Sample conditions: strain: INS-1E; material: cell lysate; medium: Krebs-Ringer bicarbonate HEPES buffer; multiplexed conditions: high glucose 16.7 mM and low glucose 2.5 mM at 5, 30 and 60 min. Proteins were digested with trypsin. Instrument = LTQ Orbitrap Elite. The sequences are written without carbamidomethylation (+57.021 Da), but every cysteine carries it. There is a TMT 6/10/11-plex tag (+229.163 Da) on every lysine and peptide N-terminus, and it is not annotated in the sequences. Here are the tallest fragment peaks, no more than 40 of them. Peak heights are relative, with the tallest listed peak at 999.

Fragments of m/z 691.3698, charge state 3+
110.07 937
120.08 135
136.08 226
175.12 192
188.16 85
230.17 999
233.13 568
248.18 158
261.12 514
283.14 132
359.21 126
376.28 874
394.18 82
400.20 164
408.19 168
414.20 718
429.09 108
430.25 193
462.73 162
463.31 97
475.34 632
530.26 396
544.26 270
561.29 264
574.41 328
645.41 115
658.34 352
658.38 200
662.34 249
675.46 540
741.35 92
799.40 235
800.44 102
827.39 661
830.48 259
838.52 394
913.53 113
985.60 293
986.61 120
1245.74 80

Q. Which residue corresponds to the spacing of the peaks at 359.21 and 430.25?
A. The spacing of 71.04 matches alanine (A), whose residue mass is 71.04.

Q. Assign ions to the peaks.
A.
| m/z | ion |
|---|---|
| 376.28 | y1 +K |
| 475.34 | y2 +V |
| 574.41 | y3 +V |
| 675.46 | y4 +T |
| 838.52 | y5 +Y |
| 985.60 | y6 +F |
| 359.21 | b1 +E |
| 430.25 | b2 +A |
| 561.29 | b3 +M |
| 827.39 | b5 +EH |
| 414.20 | b5^2 |
| 462.73 | b6^2 +P |
| 544.26 | b7^2 +Y |
| 799.40 | a5 |
| 233.13 | int. PY-CO |
| 261.12 | int. PY |
| 408.19 | int. PYF |
| 110.07 | immonium H |
| 120.08 | immonium F |
| 136.08 | immonium Y |
| 230.17 | cleaved tag |

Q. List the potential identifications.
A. EAMEHPYFYTVVK, firm, 99%